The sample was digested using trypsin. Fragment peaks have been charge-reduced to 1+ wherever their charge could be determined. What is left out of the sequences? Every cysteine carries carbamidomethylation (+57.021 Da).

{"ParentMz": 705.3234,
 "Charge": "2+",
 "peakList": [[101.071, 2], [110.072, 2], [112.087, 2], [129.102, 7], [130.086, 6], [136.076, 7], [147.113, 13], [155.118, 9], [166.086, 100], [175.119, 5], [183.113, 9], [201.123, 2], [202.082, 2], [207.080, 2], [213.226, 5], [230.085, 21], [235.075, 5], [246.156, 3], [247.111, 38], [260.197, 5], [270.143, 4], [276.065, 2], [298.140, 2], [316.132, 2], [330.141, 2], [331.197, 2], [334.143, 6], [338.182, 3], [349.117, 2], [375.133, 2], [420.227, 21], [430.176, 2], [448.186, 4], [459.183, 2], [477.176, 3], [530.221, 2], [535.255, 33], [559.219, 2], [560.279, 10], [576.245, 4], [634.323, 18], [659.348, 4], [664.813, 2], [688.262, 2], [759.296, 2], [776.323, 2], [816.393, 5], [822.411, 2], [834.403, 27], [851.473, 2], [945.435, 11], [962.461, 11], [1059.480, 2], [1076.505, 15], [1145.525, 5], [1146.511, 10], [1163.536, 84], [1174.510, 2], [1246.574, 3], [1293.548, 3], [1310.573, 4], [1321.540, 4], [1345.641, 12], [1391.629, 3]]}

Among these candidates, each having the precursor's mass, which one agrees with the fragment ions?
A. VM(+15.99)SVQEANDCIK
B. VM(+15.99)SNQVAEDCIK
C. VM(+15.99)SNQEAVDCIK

Candidate C, VM(+15.99)SNQEAVDCIK.

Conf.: near certain
Fragment matches: 101.071 imm(Q), 129.102 y1-H2O, 130.086 y1-NH3, 147.113 y1, 183.113 b2-CH4SO, 202.082 int. SN, 207.080 int. M(+15.99)S-CO, 235.075 int. M(+15.99)S, 247.111 b2, 260.197 y2, 270.143 b3-CH4SO, 276.065 int. DC, 316.132 b3-H2O, 330.141 int. SNQ, 334.143 b3, 349.117 int. M(+15.99)SN, 375.133 int. VDC, 420.227 y3, 430.176 b4-H2O, 448.186 b4, 459.183 int. SNQE, 477.176 int. M(+15.99)SNQ, 535.255 y4, 559.219 b5-NH3, 576.245 b5, 634.323 y5, 688.262 b6-NH3, 759.296 b7-NH3, 776.323 b7, 816.393 y7-H2O, 834.403 y7, 945.435 y8-NH3, 962.461 y8, 1059.480 y9-NH3, 1076.505 y9, 1145.525 y10-H2O, 1146.511 y10-NH3, 1163.536 y10, 1246.574 y11-CH4SO, 1293.548 y11-NH3, 1310.573 y11